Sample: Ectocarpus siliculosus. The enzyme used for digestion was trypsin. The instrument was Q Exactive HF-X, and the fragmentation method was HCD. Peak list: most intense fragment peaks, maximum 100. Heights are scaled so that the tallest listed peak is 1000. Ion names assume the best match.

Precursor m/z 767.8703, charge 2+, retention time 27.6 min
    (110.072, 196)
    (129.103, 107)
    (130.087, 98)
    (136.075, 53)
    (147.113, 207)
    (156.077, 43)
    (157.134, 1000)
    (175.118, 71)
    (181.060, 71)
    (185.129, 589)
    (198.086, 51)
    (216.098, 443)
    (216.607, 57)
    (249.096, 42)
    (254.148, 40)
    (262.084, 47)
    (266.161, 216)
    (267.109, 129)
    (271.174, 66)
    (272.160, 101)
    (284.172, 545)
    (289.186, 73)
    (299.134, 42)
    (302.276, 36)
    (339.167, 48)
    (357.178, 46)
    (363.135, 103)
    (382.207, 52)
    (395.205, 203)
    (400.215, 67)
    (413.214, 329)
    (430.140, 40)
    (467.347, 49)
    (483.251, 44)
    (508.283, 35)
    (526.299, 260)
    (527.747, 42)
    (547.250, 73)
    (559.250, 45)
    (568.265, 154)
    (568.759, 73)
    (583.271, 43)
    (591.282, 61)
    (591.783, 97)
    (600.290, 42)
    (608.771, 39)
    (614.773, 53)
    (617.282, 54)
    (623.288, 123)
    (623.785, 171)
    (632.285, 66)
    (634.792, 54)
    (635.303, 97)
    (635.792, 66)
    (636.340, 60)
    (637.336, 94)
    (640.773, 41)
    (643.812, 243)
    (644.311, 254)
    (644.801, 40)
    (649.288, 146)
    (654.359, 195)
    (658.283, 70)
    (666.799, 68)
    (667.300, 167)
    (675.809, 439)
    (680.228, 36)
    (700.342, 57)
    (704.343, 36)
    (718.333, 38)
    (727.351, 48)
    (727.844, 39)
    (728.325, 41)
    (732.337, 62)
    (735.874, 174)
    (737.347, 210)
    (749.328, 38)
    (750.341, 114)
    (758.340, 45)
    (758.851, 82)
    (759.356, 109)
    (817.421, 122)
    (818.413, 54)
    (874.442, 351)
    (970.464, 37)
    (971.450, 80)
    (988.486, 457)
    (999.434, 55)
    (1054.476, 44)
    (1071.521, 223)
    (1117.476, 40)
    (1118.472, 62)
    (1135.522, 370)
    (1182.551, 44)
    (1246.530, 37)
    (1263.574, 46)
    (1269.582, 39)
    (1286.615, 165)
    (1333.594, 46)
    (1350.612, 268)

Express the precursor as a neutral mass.
1533.726 Da, calculated as (m/z − 1.00728) × 2.

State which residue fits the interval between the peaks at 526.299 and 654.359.
A difference of 128.060 is observed; it matches glutamine (Q), residue mass 128.059.

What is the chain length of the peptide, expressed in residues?
Its length is 13 residues.

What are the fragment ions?
147.113 -> y1, 284.172 -> y2, 413.214 -> y3, 526.299 -> y4, 654.359 -> y5, 817.421 -> y6, 874.442 -> y7, 988.486 -> y8, 1135.522 -> y9, 568.265 -> y9²⁺, 1263.574 -> y10, 1350.612 -> y11, 675.809 -> y11²⁺, 185.129 -> b2, 272.160 -> b3, 400.215 -> b4, 547.250 -> b5, 129.103 -> y1-H2O, 130.087 -> y1-NH3, 266.161 -> y2-H2O, 395.205 -> y3-H2O, 508.283 -> y4-H2O, 636.340 -> y5-H2O, 637.336 -> y5-NH3, 971.450 -> y8-NH3, 1071.521 -> y9-CH4SO, 623.288 -> y10-H2O²⁺, 623.785 -> y10-NH3²⁺, 1286.615 -> y11-CH4SO, 1333.594 -> y11-NH3, 643.812 -> y11-CH4SO²⁺, 666.799 -> y11-H2O²⁺, 667.300 -> y11-NH3²⁺, 254.148 -> b3-H2O, 382.207 -> b4-H2O, 157.134 -> a2, 735.874 -> parent-CH4SO²⁺, 759.356 -> parent-NH3²⁺, 198.086 -> int SQ-H2O, 216.098 -> int SQ, 249.096 -> int EH-H2O, 262.084 -> int M[Oxidation]N, 267.109 -> int EH, 363.135 -> int SQM[Oxidation], 110.072 -> imm(H), 136.075 -> imm(Y), 644.311 -> y11-CH4SO²⁺+i

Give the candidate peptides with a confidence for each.
AISQM[Oxidation]NGYQIEHK [almost certain]

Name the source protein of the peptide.
RRM domain-containing protein (Esi_0079_0044, D7G6S0), residues 218 to 230.